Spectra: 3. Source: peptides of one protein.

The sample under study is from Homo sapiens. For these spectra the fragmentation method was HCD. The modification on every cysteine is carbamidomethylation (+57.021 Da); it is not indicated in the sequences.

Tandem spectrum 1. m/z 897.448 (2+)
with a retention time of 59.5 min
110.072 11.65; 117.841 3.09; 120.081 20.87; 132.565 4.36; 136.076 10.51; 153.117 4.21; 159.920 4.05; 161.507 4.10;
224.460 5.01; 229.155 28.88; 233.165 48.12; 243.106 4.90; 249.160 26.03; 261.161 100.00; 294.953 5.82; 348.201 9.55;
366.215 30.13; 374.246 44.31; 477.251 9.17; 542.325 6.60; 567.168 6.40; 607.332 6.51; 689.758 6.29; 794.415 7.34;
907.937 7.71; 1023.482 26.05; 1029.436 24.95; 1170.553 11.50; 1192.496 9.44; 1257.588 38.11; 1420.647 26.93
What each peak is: y(2) +PL at 229.155 | y(3) +H at 366.215 | y(7) at 794.415 | y(9) +ND at 1023.482 | y(10) +F at 1170.553 | y(11) +S at 1257.588 | y(12) +Y at 1420.647 | b(2) +LF at 261.161 | b(3) +L at 374.246 | y(3)-H2O at 348.201 | a(2) at 233.165 | imm H at 110.072 | imm F at 120.081 | imm Y at 136.076
Ranked matches:
#1 LFLYSFNDNNSIHPL 99%

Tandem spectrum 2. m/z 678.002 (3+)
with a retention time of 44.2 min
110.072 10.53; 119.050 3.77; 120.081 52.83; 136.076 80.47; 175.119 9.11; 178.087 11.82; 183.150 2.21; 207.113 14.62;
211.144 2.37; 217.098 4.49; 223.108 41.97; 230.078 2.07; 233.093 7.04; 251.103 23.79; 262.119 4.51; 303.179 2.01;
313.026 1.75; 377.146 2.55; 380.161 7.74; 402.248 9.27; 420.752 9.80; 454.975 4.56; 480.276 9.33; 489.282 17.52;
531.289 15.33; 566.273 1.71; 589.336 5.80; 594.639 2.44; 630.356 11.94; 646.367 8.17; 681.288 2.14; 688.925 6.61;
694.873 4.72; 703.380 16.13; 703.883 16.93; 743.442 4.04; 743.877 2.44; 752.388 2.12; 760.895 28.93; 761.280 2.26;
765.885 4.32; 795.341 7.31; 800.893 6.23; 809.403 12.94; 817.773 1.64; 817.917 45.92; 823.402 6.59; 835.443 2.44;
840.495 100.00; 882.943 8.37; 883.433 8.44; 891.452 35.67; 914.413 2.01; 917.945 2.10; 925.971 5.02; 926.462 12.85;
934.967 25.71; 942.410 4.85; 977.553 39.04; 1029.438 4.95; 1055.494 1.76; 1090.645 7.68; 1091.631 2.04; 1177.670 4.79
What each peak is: y(1) +R at 175.119 | y(2) +Q at 303.179 | y(3) +V at 402.248 | y(4) +E at 531.289 | y(5) +V at 630.356 | y(6) +L at 743.442 | y(7) +P at 840.495 | y(7)++ at 420.752 | y(8) +H at 977.553 | y(8)++ at 489.282 | y(9) +I at 1090.645 | y(10) +S at 1177.670 | y(10)++ at 589.336 | y(11)++ +N at 646.367 | y(12)++ +N at 703.380 | y(13)++ +D at 760.895 | y(14)++ +N at 817.917 | y(15)++ +F at 891.452 | y(15)+++ at 594.639 | y(16)++ +S at 934.967 | b(2) +YS at 251.103 | y(8)-H2O++ at 480.276 | y(12)-NH3++ at 694.873 | y(13)-NH3++ at 752.388 | y(14)-NH3++ at 809.403 | y(15)-NH3++ at 882.943 | y(16)-NH3++ at 926.462 | b(2)-H2O at 233.093 | b(3)-H2O at 380.161 | a(2) at 223.108 | internal PL-CO at 183.150 | internal PL at 211.144 | internal ND at 230.078 | internal FN at 262.119 | internal FND at 377.146 | imm H at 110.072 | imm F at 120.081 | imm Y at 136.076 | y(12)++ isotope at 703.883
Ranked matches:
#1 YSFNDNNSIHPLVEVQR 99%

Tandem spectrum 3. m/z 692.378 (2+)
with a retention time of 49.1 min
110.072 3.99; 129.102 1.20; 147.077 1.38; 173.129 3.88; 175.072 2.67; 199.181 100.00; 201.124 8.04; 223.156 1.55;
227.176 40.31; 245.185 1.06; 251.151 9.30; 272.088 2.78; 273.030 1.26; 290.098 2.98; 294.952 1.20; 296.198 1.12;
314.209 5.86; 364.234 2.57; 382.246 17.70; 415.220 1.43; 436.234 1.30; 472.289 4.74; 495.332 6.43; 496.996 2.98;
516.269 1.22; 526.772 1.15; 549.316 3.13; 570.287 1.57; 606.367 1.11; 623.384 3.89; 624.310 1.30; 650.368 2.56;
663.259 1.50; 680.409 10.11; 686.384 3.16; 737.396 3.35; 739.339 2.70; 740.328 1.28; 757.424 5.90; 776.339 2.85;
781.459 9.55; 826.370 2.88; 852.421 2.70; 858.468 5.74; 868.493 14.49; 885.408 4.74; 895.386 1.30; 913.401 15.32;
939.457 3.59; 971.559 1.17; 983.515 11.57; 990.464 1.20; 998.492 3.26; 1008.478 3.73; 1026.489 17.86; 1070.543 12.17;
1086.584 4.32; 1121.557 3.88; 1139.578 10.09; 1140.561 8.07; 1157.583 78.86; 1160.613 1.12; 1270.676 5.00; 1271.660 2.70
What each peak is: y(2) +LL at 245.185 | y(3) +H at 382.246 | y(4) +L at 495.332 | y(5) +Q at 623.384 | y(6) +G at 680.409 | y(7) +T at 781.459 | y(8) +S at 868.493 | y(9) +D at 983.515 | y(10) +S at 1070.543 | y(11) +S at 1157.583 | y(12) +I at 1270.676 | b(2) +II at 227.176 | b(3) +S at 314.209 | b(5) +SD at 516.269 | b(11) at 1139.578 | b(11)++ at 570.287 | y(3)-H2O at 364.234 | y(5)-NH3 at 606.367 | y(10)-H2O++ at 526.772 | y(11)-NH3 at 1140.561 | b(3)-H2O at 296.198 | b(11)-H2O at 1121.557 | a(2) at 199.181 | internal SS-CO at 147.077 | internal IS-CO at 173.129 | internal SS at 175.072 | internal IS at 201.124 | internal LH-CO at 223.156 | internal LH at 251.151 | internal SSD-H2O at 272.088 | internal SSD at 290.098 | internal GQLH at 436.234 | imm H at 110.072
Ranked matches:
#1 IISSDSTGQLHLL 99%

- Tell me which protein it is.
  Diphthine methyltransferase (DPH7, Q9BTV6).

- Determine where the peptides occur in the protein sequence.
  LFLYSFNDNNSIHPL (66-80), YSFNDNNSIHPLVEVQR (69-85), IISSDSTGQLHLL (164-176).

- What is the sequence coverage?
  covered=33; length=452 residues; coverage=7%